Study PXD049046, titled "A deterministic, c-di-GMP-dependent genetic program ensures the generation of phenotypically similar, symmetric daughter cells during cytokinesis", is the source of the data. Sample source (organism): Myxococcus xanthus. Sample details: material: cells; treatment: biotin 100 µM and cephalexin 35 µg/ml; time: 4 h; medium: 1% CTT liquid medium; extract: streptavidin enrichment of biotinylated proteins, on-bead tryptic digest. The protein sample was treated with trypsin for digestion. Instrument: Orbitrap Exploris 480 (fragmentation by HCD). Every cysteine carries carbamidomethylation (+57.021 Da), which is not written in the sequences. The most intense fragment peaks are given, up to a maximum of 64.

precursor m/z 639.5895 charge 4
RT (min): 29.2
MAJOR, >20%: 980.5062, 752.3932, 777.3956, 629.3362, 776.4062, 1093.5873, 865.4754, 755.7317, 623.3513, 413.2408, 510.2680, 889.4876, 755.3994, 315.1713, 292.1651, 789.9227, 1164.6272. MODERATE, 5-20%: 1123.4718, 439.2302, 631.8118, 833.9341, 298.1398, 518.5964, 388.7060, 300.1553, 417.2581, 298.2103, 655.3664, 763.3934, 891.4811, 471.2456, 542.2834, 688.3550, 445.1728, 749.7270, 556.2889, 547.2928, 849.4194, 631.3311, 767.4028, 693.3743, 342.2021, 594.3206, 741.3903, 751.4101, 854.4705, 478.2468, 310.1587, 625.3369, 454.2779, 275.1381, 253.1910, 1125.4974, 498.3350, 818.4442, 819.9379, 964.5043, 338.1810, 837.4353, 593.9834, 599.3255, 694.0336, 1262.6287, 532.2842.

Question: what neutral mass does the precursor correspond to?
Evaluating 4 × (m/z − 1.00728) gives 2554.329 Da.

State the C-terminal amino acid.
R (arginine).

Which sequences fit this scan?
YKWEEIKPQVDHIIFPDNKR (near certain)

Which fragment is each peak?
b2-NH3+	275.1381
b2+	292.1651
y5++	315.1713
y6++	388.7060
y3+	417.2581
WEE internal	445.1728
b3+	478.2468
b12+++	518.5964
y4+	532.2842
b13+++	556.2889
b14+++	593.9834
b14+++ isotope	594.3206
y5+	629.3362
y17+++	693.3743
y12++	741.3903
y18+++	755.3994
y18+++ isotope	755.7317
y6+	776.4062
b12++	777.3956
y13++	789.9227
b13++	833.9341
b6+	849.4194
y7+	889.4876
Apparently also in the isolation window: LALDLEIATYR, 2+, precursor 639.36. Ions: b3+ 298.2103, y2+ 338.1810, b4+ 413.2408, y3+ 439.2302, y4+ 510.2680, y5+ 623.3513, b6+ 655.3664, y6+ 752.3932, y7+ 865.4754, y8+ 980.5062, y9+ 1093.5873, y10+ 1164.6272